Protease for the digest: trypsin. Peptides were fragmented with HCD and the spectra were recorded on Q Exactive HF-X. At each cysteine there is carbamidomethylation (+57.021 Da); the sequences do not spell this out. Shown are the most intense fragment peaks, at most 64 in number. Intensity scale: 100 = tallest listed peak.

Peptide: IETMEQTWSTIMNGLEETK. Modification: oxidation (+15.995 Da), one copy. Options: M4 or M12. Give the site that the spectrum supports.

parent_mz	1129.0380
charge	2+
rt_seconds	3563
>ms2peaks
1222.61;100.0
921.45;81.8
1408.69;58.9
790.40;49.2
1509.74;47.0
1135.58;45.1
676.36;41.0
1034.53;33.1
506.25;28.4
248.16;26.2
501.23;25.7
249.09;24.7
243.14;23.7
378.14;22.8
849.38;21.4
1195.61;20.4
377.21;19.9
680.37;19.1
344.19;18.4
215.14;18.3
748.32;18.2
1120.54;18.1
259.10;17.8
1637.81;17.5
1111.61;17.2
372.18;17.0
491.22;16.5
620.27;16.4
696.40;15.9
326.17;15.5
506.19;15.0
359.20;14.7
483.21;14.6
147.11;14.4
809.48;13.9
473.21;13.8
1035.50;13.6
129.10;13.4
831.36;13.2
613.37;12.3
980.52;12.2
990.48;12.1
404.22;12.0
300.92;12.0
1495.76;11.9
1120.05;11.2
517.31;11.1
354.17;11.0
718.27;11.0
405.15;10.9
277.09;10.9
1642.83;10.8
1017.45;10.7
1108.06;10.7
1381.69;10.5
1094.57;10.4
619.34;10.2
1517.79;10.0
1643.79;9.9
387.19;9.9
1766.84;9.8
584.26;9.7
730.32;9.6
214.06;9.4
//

M4 fits y8 at 921.45, y11 at 1222.61 and y12 at 1408.69; the alternative, M12, fails to. The site of modification is M4; the peptide is IETM[Oxidation]EQTWSTIMNGLEETK.

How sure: confident, 99%
Peak annotations: 147.11: y1; 248.16: y2; 377.21: y3; 506.25: y4; 619.34: y5; 676.36: y6; 790.40: y7; 921.45: y8; 1034.53: y9; 1135.58: y10; 1222.61: y11; 1408.69: y12; 1509.74: y13; 1637.81: y14; 1766.84: y15; 243.14: b2; 344.19: b3; 491.22: b4; 620.27: b5; 748.32: b6; 849.38: b7; 129.10: y1-H2O; 359.20: y3-H2O; 326.17: b3-H2O; 473.21: b4-H2O; 730.32: b6-H2O; 831.36: b7-H2O; 1017.45: b8-H2O; 215.14: a2; 249.09: internal TM[Oxidation]; 259.10: internal EE; 277.09: internal M[Oxidation]E; 354.17: internal LEE-H2O; 372.18: internal LEE; 378.14: internal ETM[Oxidation]; 405.15: internal M[Oxidation]EQ